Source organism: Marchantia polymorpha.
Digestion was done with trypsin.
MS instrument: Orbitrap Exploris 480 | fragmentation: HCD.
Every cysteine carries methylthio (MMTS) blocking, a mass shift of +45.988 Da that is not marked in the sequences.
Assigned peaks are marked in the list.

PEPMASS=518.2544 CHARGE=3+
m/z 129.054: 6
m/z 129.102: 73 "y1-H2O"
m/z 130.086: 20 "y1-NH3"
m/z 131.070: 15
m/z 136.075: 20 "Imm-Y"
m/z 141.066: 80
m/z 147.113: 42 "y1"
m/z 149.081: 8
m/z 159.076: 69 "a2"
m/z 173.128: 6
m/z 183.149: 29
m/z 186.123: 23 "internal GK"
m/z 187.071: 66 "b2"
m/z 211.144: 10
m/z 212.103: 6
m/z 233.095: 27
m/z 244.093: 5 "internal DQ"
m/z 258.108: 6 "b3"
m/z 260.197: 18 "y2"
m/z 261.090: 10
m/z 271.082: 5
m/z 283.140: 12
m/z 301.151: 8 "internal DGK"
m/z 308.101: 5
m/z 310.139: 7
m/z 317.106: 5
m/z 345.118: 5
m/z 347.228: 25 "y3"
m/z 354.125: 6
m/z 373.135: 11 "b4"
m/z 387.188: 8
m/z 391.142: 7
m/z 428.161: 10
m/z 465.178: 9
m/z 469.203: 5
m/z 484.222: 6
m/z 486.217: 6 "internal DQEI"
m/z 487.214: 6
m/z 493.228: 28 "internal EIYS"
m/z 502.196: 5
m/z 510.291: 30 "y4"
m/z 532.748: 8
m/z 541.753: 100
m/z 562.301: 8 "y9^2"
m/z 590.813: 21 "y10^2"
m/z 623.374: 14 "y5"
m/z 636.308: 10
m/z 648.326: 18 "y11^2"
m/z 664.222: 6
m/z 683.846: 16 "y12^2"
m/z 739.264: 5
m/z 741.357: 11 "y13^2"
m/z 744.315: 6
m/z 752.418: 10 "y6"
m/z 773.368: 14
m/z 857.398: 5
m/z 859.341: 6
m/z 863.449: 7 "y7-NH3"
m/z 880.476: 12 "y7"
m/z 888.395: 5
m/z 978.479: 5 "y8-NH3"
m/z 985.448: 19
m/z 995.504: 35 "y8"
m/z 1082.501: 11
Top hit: ADADGKDQEIYSIK
Posterior probability: 0.99
Chemical formula: C66H105N17O26; Calculated mass: 1551.7417 Da; Mass error: -0.2 ppm; Matched intensity: 55%; Bonds covered: 13 of 13; Measured neutral mass: 1551.741 Da; Order not shown by the fragments: none